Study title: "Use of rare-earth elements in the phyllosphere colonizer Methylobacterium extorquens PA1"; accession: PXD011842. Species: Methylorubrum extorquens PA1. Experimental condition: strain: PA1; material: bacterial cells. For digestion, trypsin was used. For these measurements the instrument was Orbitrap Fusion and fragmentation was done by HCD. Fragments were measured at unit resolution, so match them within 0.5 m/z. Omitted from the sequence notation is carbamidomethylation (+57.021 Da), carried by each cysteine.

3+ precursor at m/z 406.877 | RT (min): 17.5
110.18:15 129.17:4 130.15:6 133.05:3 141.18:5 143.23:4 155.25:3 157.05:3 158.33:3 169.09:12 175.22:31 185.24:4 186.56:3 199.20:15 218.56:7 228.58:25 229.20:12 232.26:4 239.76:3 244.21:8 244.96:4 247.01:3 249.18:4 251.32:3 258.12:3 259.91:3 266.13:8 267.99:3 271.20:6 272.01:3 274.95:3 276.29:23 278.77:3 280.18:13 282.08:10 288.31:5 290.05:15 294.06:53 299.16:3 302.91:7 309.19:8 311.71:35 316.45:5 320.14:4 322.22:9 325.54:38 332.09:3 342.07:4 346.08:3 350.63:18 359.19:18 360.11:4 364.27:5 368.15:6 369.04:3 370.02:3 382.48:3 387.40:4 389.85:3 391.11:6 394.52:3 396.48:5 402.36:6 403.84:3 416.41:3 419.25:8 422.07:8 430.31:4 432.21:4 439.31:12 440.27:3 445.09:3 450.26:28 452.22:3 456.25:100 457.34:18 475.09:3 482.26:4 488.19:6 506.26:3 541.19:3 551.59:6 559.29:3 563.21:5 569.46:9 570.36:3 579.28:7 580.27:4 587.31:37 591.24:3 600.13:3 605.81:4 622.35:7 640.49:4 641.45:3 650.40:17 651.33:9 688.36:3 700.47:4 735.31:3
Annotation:
ion	m/z
y(1)	175.22
y(2)	288.31
y(3)	359.19
y(4)	456.25
y(4)++	228.58
y(5)	569.46
y(6)	640.49
b(3)	282.08
b(4)	419.25
b(5)	579.28
b(5)++	290.05
b(6)	650.40
b(6)++	325.54
y(4)-NH3	439.31
Imm-H	110.18
y(3) isotope	360.11
y(4)-NH3 isotope	440.27
y(4) isotope	457.34
y(5) isotope	570.36
b(6) isotope	651.33
Top hit: SGHHCALPALR (99%)
PTMs: only the fixed ones
Calculated mass: 1217.6088 Da
Bonds covered: 8 of 10
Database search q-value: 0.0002
Neutral mass: 1217.609 Da
Order taken from the database: S1-H3